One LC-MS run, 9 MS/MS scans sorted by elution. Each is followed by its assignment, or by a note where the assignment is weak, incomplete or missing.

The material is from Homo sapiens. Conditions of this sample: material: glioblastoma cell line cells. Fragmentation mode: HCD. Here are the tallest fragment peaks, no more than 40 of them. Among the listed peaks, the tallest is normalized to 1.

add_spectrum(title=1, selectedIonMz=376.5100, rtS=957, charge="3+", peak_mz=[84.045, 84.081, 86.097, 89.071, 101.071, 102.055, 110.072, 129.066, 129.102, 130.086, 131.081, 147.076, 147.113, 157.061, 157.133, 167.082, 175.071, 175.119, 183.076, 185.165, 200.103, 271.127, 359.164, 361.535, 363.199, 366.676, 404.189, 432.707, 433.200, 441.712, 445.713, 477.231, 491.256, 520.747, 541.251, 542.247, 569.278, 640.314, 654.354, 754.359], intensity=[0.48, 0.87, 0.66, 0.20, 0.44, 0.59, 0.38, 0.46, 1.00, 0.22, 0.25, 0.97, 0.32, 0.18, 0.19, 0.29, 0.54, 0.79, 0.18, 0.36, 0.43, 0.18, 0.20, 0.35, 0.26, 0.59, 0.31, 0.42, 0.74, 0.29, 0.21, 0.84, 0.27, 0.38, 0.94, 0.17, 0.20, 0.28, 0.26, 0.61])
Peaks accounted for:
| m/z | ion |
|---|---|
| 84.045 | Q-NH3 immonium |
| 101.071 | Q immonium |
| 110.072 | H immonium |
| 147.076 | a2 |
| 157.061 | b2-H2O |
| 175.071 | b2 |
| 175.119 | y1 |
| 200.103 | internal AQ |
| 271.127 | y4^2 |
| 404.189 | y3 |
| 432.707 | y7-H2O^2 |
| 433.200 | y7-NH3^2 |
| 441.712 | y7^2 |
| 477.231 | y8^2 |
| 520.747 | y9^2 |
| 541.251 | y4 |
| 640.314 | y5 |
| 754.359 | y6 |
First choice: SSAQNVHNDR
Confidence: 99%
Lower-ranked matches: none
Source protein: Katanin p60 ATPase-containing subunit A1 (KATNA1, O75449) | Neutral mass: 1126.508 Da

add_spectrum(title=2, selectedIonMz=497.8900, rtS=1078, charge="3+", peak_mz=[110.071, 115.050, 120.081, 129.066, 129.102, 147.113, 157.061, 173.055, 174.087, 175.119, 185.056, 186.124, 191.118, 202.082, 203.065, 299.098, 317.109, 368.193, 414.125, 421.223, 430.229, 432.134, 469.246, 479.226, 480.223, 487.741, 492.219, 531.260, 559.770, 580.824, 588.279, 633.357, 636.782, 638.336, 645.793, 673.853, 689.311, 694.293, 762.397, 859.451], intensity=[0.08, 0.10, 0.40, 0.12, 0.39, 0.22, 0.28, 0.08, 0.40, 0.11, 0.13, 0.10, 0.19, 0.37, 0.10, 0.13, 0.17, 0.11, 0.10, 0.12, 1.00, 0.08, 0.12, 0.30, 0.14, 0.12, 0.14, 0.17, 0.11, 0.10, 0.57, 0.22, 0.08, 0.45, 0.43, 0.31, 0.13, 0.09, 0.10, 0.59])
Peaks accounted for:
| m/z | ion |
|---|---|
| 115.050 | internal GG |
| 129.102 | y1-H2O |
| 147.113 | y1 |
| 173.055 | internal DG |
| 174.087 | a2 |
| 185.056 | b2-NH3 |
| 202.082 | b2 |
| 203.065 | internal SD |
| 299.098 | b3-H2O |
| 317.109 | b3 |
| 414.125 | b5-NH3 |
| 421.223 | y7-H2O^2 |
| 430.229 | y7^2 |
| 479.226 | y8-NH3^2 |
| 487.741 | y8^2 |
| 492.219 | prec-NH3^3 |
| 531.260 | y9^2 |
| 559.770 | y10^2 |
| 588.279 | y11^2 |
| 633.357 | y5 |
| 636.782 | y12-H2O^2 |
| 645.793 | y12^2 |
| 689.311 | y13^2 |
| 762.397 | y6 |
| 859.451 | y7 |
First choice: NSDGGSDPETQKEK
Confidence: 99%
Lower-ranked matches: none
Source protein: WW domain-binding protein 4 (WBP4, O75554) | Neutral mass: 1490.648 Da

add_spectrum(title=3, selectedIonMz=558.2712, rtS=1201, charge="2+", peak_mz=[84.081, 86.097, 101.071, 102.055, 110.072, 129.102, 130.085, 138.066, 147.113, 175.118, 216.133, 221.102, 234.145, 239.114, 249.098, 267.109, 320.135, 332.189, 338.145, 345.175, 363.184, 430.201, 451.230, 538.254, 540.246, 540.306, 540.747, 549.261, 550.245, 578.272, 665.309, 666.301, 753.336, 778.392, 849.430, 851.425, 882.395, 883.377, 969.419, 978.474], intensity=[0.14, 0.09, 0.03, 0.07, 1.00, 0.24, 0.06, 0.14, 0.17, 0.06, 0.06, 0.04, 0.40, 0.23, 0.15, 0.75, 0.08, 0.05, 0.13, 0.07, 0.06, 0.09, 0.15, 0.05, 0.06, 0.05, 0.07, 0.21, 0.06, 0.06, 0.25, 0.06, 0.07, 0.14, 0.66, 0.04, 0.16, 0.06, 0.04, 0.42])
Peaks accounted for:
| m/z | ion |
|---|---|
| 84.081 | K-NH3 immonium |
| 86.097 | L/I immonium |
| 101.071 | Q immonium |
| 102.055 | E immonium |
| 110.072 | H immonium |
| 129.102 | y1-H2O |
| 130.085 | y1-NH3 |
| 147.113 | y1 |
| 216.133 | y2-H2O |
| 234.145 | y2 |
| 239.114 | a2 |
| 249.098 | b2-H2O |
| 267.109 | b2 |
| 320.135 | b3-H2O |
| 338.145 | b3 |
| 345.175 | y3-H2O |
| 363.184 | y3 |
| 451.230 | b4 |
| 549.261 | prec-H2O^2 |
| 578.272 | y5 |
| 665.309 | y6 |
| 778.392 | y7 |
| 849.430 | y8 |
| 882.395 | b8 |
| 969.419 | b9 |
| 978.474 | y9 |
First choice: HEAISSQESK
Confidence: 99%
Lower-ranked matches: none
Source protein: Leucine-rich repeat-containing protein 42 (LRRC42, Q9Y546) | Neutral mass: 1114.528 Da

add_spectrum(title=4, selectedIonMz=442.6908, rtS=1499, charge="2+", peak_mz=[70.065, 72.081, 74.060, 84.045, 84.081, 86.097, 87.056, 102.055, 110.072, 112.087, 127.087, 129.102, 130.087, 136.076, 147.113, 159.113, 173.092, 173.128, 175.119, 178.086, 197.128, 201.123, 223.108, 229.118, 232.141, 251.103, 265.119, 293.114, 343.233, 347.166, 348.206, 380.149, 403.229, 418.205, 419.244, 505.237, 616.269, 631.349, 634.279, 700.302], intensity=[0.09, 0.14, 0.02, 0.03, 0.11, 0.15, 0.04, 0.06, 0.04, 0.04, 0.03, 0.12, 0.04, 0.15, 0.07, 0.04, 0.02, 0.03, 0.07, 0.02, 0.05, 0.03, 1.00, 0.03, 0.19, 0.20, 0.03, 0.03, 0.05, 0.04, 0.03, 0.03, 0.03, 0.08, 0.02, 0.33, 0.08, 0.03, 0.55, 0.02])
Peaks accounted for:
| m/z | ion |
|---|---|
| 84.045 | E-H2O immonium |
| 102.055 | E immonium |
| 112.087 | R-NH3 immonium |
| 136.076 | Y immonium |
| 175.119 | y1 |
| 223.108 | a2 |
| 232.141 | y2 |
| 251.103 | b2 |
| 265.119 | internal YE-CO |
| 293.114 | internal YE |
| 347.166 | y3 |
| 380.149 | b3 |
| 418.205 | y4 |
| 505.237 | y5 |
| 616.269 | y6-H2O |
| 634.279 | y6 |
First choice: SYESAN[Deamidated]GR
Confidence: 99%
Lower-ranked matches: none
Source protein: Putative RNA-binding protein Luc7-like 2 (LUC7L2, Q9Y383) | Neutral mass: 883.367 Da

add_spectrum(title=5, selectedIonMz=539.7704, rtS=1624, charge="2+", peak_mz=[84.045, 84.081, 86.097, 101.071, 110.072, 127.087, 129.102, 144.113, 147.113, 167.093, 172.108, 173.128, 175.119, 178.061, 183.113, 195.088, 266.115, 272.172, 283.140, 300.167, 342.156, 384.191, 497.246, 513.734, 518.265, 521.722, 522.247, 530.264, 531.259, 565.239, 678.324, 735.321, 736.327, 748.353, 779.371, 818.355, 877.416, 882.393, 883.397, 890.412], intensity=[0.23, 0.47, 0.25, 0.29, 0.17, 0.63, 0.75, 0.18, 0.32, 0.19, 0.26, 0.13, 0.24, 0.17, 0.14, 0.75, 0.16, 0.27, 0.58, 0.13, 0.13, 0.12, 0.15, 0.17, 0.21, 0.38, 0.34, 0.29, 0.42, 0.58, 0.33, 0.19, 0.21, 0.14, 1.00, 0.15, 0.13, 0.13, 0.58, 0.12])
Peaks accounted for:
| m/z | ion |
|---|---|
| 84.045 | Q-NH3 immonium |
| 84.081 | K-NH3 immonium |
| 86.097 | L/I immonium |
| 101.071 | Q immonium |
| 129.102 | y1-H2O |
| 144.113 | a1 |
| 147.113 | y1 |
| 172.108 | b1 |
| 272.172 | a2 |
| 283.140 | b2-NH3 |
| 300.167 | b2 |
| 384.191 | b3-NH3 |
| 531.259 | prec-NH3^2 |
| 565.239 | y5 |
| 678.324 | y6 |
| 779.371 | y7 |
First choice: [Carbamyl]-KQTIGNSC[Carbamidomethyl]K
Confidence: 98%
Lower-ranked matches: none
Source protein: Eukaryotic translation initiation factor 5 (EIF5, P55010) | Neutral mass: 1077.526 Da

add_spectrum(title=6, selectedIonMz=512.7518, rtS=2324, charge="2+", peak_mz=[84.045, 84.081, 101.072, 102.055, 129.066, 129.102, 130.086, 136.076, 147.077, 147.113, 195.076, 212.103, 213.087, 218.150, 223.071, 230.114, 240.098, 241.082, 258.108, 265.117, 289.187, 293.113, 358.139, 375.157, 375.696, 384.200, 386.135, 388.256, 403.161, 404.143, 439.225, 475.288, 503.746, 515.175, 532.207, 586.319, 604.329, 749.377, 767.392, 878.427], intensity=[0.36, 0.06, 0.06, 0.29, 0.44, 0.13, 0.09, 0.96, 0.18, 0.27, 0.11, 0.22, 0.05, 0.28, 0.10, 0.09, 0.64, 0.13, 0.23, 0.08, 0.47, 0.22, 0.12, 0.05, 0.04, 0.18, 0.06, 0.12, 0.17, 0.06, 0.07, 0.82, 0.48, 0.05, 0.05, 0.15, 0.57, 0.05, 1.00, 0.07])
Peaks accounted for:
| m/z | ion |
|---|---|
| 84.045 | E-H2O immonium |
| 84.081 | K-NH3 immonium |
| 101.072 | Q immonium |
| 102.055 | a1 |
| 129.102 | y1-H2O |
| 130.086 | y1-NH3 |
| 136.076 | Y immonium |
| 147.113 | y1 |
| 218.150 | y2 |
| 230.114 | a2 |
| 240.098 | b2-H2O |
| 241.082 | b2-NH3 |
| 258.108 | b2 |
| 265.117 | internal YE-CO |
| 289.187 | y3 |
| 293.113 | internal YE |
| 384.200 | y7^2 |
| 388.256 | y4 |
| 403.161 | b3-H2O |
| 404.143 | b3-NH3 |
| 439.225 | y8-H2O^2 |
| 475.288 | y5 |
| 503.746 | prec-H2O^2 |
| 532.207 | b4-H2O |
| 586.319 | y6-H2O |
| 604.329 | y6 |
| 749.377 | y7-H2O |
| 767.392 | y7 |
| 878.427 | y8-NH3 |
First choice: Q[Deamidated]QYESVAAK
Confidence: 70%
Lower-ranked matches: QQ[Deamidated]YESVAAK 25%
Positional isomers that this scan does not fully resolve.
Source protein: Vimentin (VIM, P08670) | Neutral mass: 1023.489 Da

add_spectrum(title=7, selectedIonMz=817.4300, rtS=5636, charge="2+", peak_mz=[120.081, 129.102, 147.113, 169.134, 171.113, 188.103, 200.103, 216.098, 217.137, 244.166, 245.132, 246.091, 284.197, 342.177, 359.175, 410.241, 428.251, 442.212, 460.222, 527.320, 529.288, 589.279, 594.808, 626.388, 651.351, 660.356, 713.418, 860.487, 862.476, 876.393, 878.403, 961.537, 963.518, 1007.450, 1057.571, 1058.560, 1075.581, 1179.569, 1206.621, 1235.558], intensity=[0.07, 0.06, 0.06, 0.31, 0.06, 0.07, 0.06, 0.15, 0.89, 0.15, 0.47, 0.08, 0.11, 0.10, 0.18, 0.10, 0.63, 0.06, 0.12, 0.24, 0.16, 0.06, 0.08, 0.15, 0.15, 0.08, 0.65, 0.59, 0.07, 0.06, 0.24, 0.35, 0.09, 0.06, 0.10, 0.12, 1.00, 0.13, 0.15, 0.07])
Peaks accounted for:
| m/z | ion |
|---|---|
| 120.081 | F immonium |
| 129.102 | y1-H2O |
| 147.113 | y1 |
| 188.103 | internal NT-CO |
| 216.098 | internal NT |
| 217.137 | internal IM-CO |
| 244.166 | y2 |
| 245.132 | internal IM |
| 246.091 | internal MN |
| 359.175 | internal IMN |
| 410.241 | y4-H2O |
| 428.251 | y4 |
| 460.222 | internal IMNT |
| 527.320 | y5 |
| 529.288 | y10-H2O^2 |
| 594.808 | y11-H2O^2 |
| 626.388 | y6 |
| 651.351 | y12-H2O^2 |
| 660.356 | y12^2 |
| 713.418 | y7 |
| 860.487 | y8 |
| 961.537 | y9 |
| 1057.571 | y10-H2O |
| 1058.560 | y10-NH3 |
| 1075.581 | y10 |
| 1206.621 | y11 |
First choice: [Carbamyl]-DRIMNTFSVVPSPK
Confidence: 90%
Lower-ranked matches: none
Neutral mass: 1632.845 Da

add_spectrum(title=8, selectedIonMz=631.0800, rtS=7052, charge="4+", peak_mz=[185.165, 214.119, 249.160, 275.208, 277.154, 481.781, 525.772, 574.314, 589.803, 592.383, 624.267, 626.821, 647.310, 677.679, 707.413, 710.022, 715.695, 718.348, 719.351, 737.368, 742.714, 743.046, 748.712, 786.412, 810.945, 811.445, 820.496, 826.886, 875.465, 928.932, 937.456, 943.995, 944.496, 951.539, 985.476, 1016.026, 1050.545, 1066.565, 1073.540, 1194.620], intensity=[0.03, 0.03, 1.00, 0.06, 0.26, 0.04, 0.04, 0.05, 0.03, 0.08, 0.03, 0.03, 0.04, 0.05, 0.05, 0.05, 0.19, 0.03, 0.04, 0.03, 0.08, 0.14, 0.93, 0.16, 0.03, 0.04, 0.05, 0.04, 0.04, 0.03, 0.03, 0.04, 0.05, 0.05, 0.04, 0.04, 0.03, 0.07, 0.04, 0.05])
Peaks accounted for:
| m/z | ion |
|---|---|
| 214.119 | internal VN |
| 249.160 | a2 |
| 275.208 | y2 |
| 277.154 | b2 |
| 592.383 | y5 |
| 677.679 | y18^3 |
| 707.413 | y6 |
| 715.695 | y19^3 |
| 719.351 | b13-NH3^2 |
| 748.712 | y20^3 |
| 786.412 | y21^3 |
| 810.945 | y14^2 |
| 811.445 | y14^2 isotope |
| 820.496 | y7 |
| 875.465 | y15^2 |
| 943.995 | y16^2 |
| 944.496 | y16^2 isotope |
| 951.539 | y8 |
| 1016.026 | y18^2 |
| 1066.565 | y9 |
| 1194.620 | y10 |
First choice: YIVNGSHEANKLQDMLDGFIKK isolated at M+1
Confidence: 60%
Lower-ranked matches: YIVN[Deamidated]GSHEANKLQDMLDGFIKK 30%
Deamidation and a 13C precursor both add about 1 Da.
Source protein: Eukaryotic translation initiation factor 5 (EIF5, P55010) | Neutral mass: 2520.291 Da (M+1 peak)

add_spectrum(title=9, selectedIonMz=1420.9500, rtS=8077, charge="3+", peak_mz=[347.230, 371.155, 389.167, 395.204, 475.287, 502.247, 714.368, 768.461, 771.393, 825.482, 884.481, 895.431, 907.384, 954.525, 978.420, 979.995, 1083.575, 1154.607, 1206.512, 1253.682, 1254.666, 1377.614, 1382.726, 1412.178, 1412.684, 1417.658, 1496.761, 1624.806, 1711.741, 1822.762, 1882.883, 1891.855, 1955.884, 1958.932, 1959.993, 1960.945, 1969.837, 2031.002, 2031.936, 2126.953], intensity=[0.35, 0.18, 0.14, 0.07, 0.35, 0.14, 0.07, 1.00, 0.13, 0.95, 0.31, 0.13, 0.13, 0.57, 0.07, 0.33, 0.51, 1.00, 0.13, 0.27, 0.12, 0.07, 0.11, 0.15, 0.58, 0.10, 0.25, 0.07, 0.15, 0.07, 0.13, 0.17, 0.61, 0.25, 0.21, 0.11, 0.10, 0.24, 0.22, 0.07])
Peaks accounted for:
| m/z | ion |
|---|---|
| 347.230 | y3 |
| 371.155 | b4-H2O |
| 389.167 | b4 |
| 475.287 | y4 |
| 502.247 | b5 |
| 768.461 | y7 |
| 825.482 | y8 |
| 954.525 | y9 |
| 1083.575 | y10 |
| 1154.607 | y11 |
| 1206.512 | b12 |
| 1253.682 | y12 |
| 1496.761 | y14 |
| 1624.806 | y15 |
| 1882.883 | y17 |
First choice: DSSVLDGTDSQTGN[Deamidated]DEEAFDFFEEQDQVAEEGPPVQSLK
Confidence: 50%
Lower-ranked matches: DSSVLDGTDSQTGNDEEAFDFFEEQDQVAEEGPPVQSLK isolated at M+1 35%
Source protein: HCLS1-binding protein 3 (HS1BP3, Q53T59) | Neutral mass: 4259.828 Da